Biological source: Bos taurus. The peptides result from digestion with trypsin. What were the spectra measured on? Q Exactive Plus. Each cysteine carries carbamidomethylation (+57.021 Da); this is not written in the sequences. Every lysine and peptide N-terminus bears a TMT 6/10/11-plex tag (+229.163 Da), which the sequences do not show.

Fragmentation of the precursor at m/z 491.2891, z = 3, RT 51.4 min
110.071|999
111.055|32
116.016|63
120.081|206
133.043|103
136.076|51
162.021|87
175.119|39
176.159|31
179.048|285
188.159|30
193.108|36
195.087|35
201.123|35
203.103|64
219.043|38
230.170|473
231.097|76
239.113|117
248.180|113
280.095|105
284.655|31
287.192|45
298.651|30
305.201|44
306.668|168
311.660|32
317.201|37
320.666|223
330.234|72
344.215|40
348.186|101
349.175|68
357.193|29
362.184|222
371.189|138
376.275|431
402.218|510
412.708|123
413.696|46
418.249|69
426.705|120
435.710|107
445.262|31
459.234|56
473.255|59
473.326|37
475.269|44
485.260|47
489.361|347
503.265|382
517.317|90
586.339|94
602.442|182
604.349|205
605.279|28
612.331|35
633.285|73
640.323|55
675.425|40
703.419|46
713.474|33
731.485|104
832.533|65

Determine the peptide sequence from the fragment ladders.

The precursor sits at m/z 491.2891 with charge 3+, so the neutral mass is 1470.845 Da.

Start at 19.018 (water plus a proton) and follow the y series from the C-terminus:
y1 376.275: +357.257 = K(+229.16)
y2 489.361: +113.086 = L/I
y3 602.442: +113.081 = L/I
y4 731.485: +129.043 = E
y5 832.533: +101.048 = T
Whole peptide (MH+) minus the last y ion: 639.32 = an unread stretch

b series, reading in from the N-terminus, initial value a proton (1.007):
b1 287.192: +286.185 = G with the terminal +229.16
b2 402.218: +115.026 = a gap consistent with D
b3 503.265: +101.047 = T
b4 640.323: +137.058 = H

So far the sequence reads G[115.026 Da]THTELLK, with masses in place of the unread parts. Mass does not tell L from I, so L stands for either.

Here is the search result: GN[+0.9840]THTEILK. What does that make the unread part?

N[+0.9840] accounts for the 115.026 gap (calc. 115.027).
Total: 1470.845 Da calculated, 1470.845 Da from the precursor.

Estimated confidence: confident, 99%
Marked peaks:
mz,ion
110.07,Imm-H
203.10,int. TE-28
230.17,intact tag
231.10,int. TE
239.11,int. TH
287.19,b1
311.66,b4-18^2+
320.67,b4^2+
362.18,b5-18^2+
371.19,b5^2+
376.28,y1
402.22,b2
426.71,b6-18^2+
435.71,b6^2+
475.27,a3
489.36,y2
503.27,b3
602.44,y3
612.33,a4
640.32,b4
713.47,y4-18
731.49,y4
832.53,y5